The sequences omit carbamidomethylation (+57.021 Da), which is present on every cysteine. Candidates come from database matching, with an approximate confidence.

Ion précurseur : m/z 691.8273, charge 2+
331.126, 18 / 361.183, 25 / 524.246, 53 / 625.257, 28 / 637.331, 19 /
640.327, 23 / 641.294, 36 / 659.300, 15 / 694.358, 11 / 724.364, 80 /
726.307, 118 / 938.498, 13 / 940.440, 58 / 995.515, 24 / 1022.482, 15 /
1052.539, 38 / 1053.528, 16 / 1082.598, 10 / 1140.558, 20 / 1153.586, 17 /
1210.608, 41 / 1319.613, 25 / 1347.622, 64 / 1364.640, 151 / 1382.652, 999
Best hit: GDGTGGK[hydroxyisobutyryl]SIYGER - 90%
Chemical formula: C57H91N17O23 | Monoisotopic mass: 1381.6474 Da | Mass error: -5.3 ppm | Cleavages seen: 9 of 12 | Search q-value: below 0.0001 | Protein's organism: Mus musculus | Precursor neutral mass: 1381.640 Da | Stretches of unproven order: G1-D2, G11-R13
Fragment ions: 331.126 -> b4, 361.183 -> y3, 524.246 -> y4, 637.331 -> y5, 641.294 -> b7-H2O, 659.300 -> b7, 724.364 -> y6, 938.498 -> y7, 995.515 -> y8, 1022.482 -> b10, 1052.539 -> y9, 1153.586 -> y10, 1210.608 -> y11, 1382.652 -> precursor

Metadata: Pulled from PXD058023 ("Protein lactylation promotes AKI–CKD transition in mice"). The specimen is from Mus musculus. Sample conditions: material: kidney. The proteins had been digested by trypsin. Instrument of acquisition: timsTOF Pro. Peaks come from MaxQuant's processed lists, in which most multiply charged fragments are given as 1+.